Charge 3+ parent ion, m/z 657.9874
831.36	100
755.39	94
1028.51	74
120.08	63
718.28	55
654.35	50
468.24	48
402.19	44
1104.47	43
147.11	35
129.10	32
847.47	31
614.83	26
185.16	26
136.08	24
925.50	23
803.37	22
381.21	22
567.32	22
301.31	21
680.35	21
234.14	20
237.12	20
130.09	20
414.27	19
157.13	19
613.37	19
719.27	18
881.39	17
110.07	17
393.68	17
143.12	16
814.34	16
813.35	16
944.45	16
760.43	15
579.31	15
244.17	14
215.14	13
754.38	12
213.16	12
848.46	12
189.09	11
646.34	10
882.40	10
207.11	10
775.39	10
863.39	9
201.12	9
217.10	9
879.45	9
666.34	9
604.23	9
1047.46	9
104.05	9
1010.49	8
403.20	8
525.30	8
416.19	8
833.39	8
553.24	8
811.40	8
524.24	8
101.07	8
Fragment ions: [(147.11, "y1"), (234.14, "y2"), (381.21, "y3"), (468.24, "y4"), (654.35, "y6"), (755.39, "y7"), (925.50, "y9"), (1028.51, "y10"), (604.23, "b5"), (718.28, "b6"), (831.36, "b7"), (416.19, "b7 2+"), (944.45, "b8"), (1047.46, "b9"), (524.24, "b9 2+"), (1104.47, "b10"), (129.10, "y1-H2O"), (130.09, "y1-NH3"), (1010.49, "y10-H2O"), (813.35, "b7-H2O"), (814.34, "b7-NH3"), (237.12, "a2"), (803.37, "a7"), (189.09, "internal-TS"), (215.14, "internal-IT"), (217.10, "internal-IC"), (110.07, "immonium H"), (120.08, "immonium F"), (136.08, "immonium Y")]
Leading candidate: TYSHDNIICGITSVSFSK
How sure: high
Modifications: none
Formula: C86H134N22O29S
Error: -0.2 ppm
Explained intensity: 63%
Bond coverage: 12 of 17
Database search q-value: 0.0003

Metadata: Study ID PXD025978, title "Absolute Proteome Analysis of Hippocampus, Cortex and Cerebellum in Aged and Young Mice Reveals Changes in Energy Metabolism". Species sampled: Mus musculus. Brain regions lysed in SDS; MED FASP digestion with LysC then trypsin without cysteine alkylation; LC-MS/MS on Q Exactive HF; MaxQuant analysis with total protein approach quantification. Conditions of this sample: strain: C57BL/10J; extract: SDS lysate, MED FASP LysC and trypsin digest. Proteins were proteolysed with trypsin. MS/MS on Q Exactive HF, fragmentation by HCD.